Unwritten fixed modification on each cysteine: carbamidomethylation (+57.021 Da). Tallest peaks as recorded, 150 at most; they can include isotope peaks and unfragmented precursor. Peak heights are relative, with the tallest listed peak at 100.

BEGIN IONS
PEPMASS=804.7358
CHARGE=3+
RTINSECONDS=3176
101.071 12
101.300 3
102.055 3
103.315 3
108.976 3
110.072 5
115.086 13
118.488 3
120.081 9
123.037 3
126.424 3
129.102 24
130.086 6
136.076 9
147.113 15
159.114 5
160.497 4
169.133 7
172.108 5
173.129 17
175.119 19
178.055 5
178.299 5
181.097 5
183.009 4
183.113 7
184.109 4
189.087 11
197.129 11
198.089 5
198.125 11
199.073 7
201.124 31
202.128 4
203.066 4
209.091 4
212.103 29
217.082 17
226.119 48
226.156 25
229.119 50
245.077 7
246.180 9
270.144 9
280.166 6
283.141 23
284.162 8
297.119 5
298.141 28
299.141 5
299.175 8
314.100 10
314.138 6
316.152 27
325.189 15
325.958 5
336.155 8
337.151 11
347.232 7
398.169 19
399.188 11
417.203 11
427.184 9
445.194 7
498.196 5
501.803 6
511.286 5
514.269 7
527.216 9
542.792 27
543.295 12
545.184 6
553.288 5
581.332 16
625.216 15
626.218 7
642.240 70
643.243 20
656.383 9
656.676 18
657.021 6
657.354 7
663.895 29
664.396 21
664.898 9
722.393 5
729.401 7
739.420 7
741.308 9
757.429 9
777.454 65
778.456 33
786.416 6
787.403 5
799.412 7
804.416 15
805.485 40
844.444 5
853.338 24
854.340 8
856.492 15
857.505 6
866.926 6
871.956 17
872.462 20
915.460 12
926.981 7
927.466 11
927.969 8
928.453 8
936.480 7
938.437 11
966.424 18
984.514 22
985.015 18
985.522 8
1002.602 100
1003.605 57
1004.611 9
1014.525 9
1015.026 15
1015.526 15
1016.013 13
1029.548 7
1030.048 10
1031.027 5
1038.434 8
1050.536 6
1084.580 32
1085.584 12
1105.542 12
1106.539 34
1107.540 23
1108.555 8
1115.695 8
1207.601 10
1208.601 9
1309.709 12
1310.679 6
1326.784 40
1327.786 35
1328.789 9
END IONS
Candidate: LDSEPQGDEDPNIPKPVSFTVK
Chance of being right: 99%
Mods: none
Chemical formula: C106H166N26O38
Calculated monoisotopic mass: 2411.1856 Da
Mass error: -0.0 ppm
Share of listed intensity explained: 49%
Backbone bonds with an ion: 12 of 21
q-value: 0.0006
Protein match: Cathelicidin antimicrobial peptide (LOC113917623, A0A6J2CD84)
Measured neutral mass: 2411.186 Da
Peak identities: 101.071 immonium Q, 102.055 immonium E, 120.081 immonium F, 129.102 y1-H2O, 130.086 y1-NH3, 147.113 y1, 201.124 a2, 202.128 a2+i, 229.119 b2, 246.180 y2, 283.141 internal PQG, 284.162 internal PVS, 298.141 b3-H2O, 299.141 b3-H2O+i, 314.138 internal SEP, 316.152 b3, 325.189 internal PNI, 336.155 internal SFT, 347.232 y3, 398.169 internal PQGD, 427.184 b4-H2O, 445.194 b4, 501.803 y9(2+), 581.332 y5, 642.240 internal PQGDED, 643.243 internal PQGDED+i, 656.383 internal PKPVSF, 663.895 y12(2+), 664.396 y12(2+)+i, 664.898 y12(2+)+2i, 777.454 y7, 778.456 y7+i, 871.956 y16(2+), 872.462 y16(2+)+i, 926.981 y17-H2O(2+), 927.466 y17-NH3(2+), 927.969 y17-NH3(2+)+i, 984.514 y18(2+), 985.015 y18(2+)+i, 985.522 y18(2+)+2i, 1002.602 y9, 1003.605 y9+i, 1004.611 y9+2i, 1115.695 y10, 1326.784 y12, 1327.786 y12+i, 1328.789 y12+2i

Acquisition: Source species: Zalophus californianus. Proteins were proteolysed with trypsin. The experiment used Orbitrap Fusion Lumos as its mass spectrometer.